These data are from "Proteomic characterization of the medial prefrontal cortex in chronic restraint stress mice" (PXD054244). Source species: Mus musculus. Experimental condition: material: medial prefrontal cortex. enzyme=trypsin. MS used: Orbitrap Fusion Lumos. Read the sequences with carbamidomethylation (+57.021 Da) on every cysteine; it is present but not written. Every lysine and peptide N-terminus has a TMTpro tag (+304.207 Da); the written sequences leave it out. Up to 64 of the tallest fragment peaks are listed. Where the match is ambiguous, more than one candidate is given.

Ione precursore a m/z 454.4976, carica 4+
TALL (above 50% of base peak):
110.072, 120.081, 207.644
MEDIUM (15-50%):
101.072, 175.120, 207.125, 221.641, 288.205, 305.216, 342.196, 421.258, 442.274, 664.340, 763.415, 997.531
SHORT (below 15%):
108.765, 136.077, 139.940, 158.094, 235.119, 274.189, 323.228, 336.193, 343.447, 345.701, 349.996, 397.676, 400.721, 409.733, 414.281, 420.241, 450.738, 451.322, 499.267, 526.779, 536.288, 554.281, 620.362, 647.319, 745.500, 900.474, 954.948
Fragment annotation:
175.120,y1 +R
274.189,y2 +V
421.258,y3 +F
536.288,y4 +D
664.340,y5 +Q
763.415,y6 +V
900.474,y7 +H
450.738,y7^2
997.531,y8 +P
499.267,y8^2
442.274,b1 +H
221.641,b1^2
345.701,b3^2 +FT
409.733,b4^2 +Q
526.779,b6^2 +PH
158.094,y1-NH3
647.319,y5-NH3
400.721,b4-H2O^2
414.281,a1
207.125,internal-PH-CO
235.119,internal-PH
101.072,Q immonium
110.072,H immonium
120.081,F immonium
305.216,cleaved tag
Proposed sequence: HFTQPHVQDFVR
Probability correct: 0.99
PTMs: only the fixed ones | Error: +3.5 ppm | Share of listed intensity explained: 75% | Backbone bonds with an ion: 10 of 11 | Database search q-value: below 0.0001 | Species: Mus musculus | Residues whose order the peaks leave open: F2-T3